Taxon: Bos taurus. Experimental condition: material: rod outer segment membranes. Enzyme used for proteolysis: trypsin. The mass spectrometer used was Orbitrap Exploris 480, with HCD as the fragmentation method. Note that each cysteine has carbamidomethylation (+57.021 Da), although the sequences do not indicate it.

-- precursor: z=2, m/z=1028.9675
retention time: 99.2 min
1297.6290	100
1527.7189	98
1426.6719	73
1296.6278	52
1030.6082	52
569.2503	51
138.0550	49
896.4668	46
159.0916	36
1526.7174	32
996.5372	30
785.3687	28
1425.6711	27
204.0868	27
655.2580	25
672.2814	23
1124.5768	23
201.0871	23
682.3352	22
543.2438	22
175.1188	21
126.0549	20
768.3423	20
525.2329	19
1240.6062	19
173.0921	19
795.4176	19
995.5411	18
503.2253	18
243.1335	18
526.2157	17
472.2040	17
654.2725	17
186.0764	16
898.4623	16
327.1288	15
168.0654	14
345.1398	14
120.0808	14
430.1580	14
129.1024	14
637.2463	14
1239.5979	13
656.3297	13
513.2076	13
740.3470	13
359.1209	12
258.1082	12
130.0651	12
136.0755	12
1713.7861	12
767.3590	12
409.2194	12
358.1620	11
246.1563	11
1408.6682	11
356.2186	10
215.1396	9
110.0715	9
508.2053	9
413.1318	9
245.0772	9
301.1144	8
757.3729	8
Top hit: AEGSWTEGDEVTLICYAR
Reliability: 0.99
Calculated mass: 2055.9208 Da; Mass error: -0.2 ppm; Intensity explained: 35%; Cleavages seen: 16 of 17; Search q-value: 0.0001; Measured neutral mass: 2055.920 Da
Annotation: {"y1": 175.1188, "y2": 246.1563, "y3": 409.2194, "y4": 569.2503, "y5": 682.3352, "y6": 795.4176, "y7": 896.4668, "y8": 995.5411, "y9": 1124.5768, "y10": 1239.5979, "y11": 1296.6278, "y12": 1425.6711, "y13": 1526.7174, "b2": 201.0871, "b3": 258.1082, "b4": 345.1398, "b4-H2O": 327.1288, "b5-H2O": 513.2076, "a2": 173.0921, "immonium Y": 136.0755, "immonium W": 159.0916, "y10 isotope": 1240.6062}